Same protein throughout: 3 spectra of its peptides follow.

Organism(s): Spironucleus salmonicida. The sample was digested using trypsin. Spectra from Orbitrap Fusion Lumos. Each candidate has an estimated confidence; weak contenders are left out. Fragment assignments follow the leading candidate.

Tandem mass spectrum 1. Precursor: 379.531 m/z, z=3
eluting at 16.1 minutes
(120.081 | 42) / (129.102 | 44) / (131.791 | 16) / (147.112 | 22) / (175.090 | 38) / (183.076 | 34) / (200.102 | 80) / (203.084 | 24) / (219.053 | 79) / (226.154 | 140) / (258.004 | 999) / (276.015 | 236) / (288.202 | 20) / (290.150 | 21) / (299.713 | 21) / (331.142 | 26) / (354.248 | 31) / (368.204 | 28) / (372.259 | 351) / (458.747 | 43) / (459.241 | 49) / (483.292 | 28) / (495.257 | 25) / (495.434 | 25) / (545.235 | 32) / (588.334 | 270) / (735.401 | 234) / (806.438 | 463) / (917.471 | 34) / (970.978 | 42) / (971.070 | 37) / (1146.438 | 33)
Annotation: y1 +K 147.112, y3 +PK 372.259, y5 +SE 588.334, y6 +F 735.401, y6 2+ 368.204, y7 +A 806.438, b2 +MA 203.084, b3 +Q 331.142, y1-H2O 129.102, y3-H2O 354.248, y4-H2O 483.292, y8-NH3 917.471, y8-H2O 2+ 458.747, y8-NH3 2+ 459.241, a2 175.090, int. AQ 200.102, int. PK 226.154, Imm-F 120.081
Best hit: MAQAFSEPKK - near certain, 99%

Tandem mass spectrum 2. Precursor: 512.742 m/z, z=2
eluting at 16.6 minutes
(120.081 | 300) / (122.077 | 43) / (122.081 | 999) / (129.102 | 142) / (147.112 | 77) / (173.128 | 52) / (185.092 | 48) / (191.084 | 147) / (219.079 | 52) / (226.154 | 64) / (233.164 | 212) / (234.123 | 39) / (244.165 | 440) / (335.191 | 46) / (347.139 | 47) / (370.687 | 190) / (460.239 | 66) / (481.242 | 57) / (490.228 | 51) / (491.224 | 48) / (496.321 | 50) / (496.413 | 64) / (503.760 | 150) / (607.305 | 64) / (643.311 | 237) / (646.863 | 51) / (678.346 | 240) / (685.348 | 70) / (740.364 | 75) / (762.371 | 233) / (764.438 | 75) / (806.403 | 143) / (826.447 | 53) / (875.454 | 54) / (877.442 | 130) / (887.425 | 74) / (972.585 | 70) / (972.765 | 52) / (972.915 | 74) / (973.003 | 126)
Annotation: y1 +K 147.112, y2 +P 244.165, y4 +SE 460.239, y5 +F 607.305, y6 +A 678.346, y7 +Q 806.403, y8 +A 877.442, b2 +M[Oxidation]A 219.079, b3 +Q 347.139, y1-H2O 129.102, y2-H2O 226.154, a2 191.084, Imm-F 120.081
Best hit: M[Oxidation]AQAFSEPK - near certain, 99%

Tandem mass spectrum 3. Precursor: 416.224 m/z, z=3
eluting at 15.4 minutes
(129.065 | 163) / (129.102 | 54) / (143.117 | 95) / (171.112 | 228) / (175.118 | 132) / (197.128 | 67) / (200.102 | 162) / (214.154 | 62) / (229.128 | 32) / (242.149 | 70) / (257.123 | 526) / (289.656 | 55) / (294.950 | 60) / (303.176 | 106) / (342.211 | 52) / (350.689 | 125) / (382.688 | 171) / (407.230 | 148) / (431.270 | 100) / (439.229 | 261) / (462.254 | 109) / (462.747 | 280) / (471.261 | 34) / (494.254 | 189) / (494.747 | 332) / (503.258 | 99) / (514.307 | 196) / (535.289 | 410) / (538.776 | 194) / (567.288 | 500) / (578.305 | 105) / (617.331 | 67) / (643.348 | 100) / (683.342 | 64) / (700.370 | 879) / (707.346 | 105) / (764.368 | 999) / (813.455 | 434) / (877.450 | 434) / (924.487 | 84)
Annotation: y1 +R 175.118, y2 +Q 303.176, y3 +K 431.270, y4 +M[Oxidation] 578.305, y4 2+ 289.656, y5 +E 707.346, y6 +G 764.368, y6 2+ 382.688, y7 +I 877.450, y7 2+ 439.229, y8 2+ +Q 503.258, y9 2+ +A 538.776, y10 2+ +G 567.288, b2 +LG 171.112, b3 +A 242.149, y4-CH4SO 514.307, y5-CH4SO 643.348, y6-CH4SO 700.370, y6-CH4SO 2+ 350.689, y7-CH4SO 813.455, y7-CH4SO 2+ 407.230, y8-CH4SO 2+ 471.261, y8-H2O 2+ 494.254, y8-NH3 2+ 494.747, y10-CH4SO 2+ 535.289, a2 143.117, a3 214.154, int. GA 129.065, int. AQ 200.102, int. GAQ 257.123
Best hit: LGAQIGEM[Oxidation]KQR - near certain, 99%

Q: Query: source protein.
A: Kinase, SCY1 (SS50377_17229, V6LEZ7).

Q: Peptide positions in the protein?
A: LGAQIGEMKQR (575-585), MAQAFSEPK (586-594), MAQAFSEPKK (586-595).

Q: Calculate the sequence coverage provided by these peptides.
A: They cover 3% of the protein, 21 of its 779 residues.